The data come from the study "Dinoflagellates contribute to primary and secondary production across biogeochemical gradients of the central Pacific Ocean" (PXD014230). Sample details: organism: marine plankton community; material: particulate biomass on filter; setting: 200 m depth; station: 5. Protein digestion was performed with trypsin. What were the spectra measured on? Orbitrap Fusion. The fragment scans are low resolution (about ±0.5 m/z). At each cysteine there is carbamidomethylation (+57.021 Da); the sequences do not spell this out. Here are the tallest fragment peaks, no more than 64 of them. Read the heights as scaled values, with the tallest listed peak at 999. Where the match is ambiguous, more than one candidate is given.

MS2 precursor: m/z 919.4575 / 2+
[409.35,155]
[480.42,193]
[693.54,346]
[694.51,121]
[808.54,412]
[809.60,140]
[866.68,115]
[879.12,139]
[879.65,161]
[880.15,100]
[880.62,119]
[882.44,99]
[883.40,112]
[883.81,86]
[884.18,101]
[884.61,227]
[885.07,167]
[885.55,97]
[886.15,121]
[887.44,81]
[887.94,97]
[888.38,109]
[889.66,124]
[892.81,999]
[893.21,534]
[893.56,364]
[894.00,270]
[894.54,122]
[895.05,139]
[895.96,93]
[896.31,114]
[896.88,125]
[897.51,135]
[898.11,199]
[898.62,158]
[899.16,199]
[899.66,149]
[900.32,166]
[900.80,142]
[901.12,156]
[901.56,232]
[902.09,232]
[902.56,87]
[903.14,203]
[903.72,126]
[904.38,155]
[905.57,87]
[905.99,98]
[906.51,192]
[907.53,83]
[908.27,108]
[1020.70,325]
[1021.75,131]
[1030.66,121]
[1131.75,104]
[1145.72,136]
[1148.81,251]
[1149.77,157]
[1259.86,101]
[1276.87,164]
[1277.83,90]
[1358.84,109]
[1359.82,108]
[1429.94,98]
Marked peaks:
mz,ion
808.54,y7
693.54,y6
1020.70,y9
1148.81,y10
480.42,y4
1276.87,y11
1149.77,y10 iso1
409.35,y3
809.60,y7 iso1
1145.72,b10
1021.75,y9 iso1
1030.66,b9
694.51,y6 iso1
1358.84,b12
1359.82,b12 iso1
1131.75,y10-NH3
1259.86,b11 or y11-NH3
1429.94,b13
1277.83,y11 iso1
Top hit: FGLDEQQVLDNVAYAR
ID confidence: 99%
Modifications: none | Elemental formula: C81H124N22O27 | Monoisotopic mass: 1836.9006 Da | Bonds covered: 7 of 15 | Precursor neutral mass: 1836.900 Da | Residues the ladder does not order: F1-E5, V8-L9, N11-V12, Y14-R16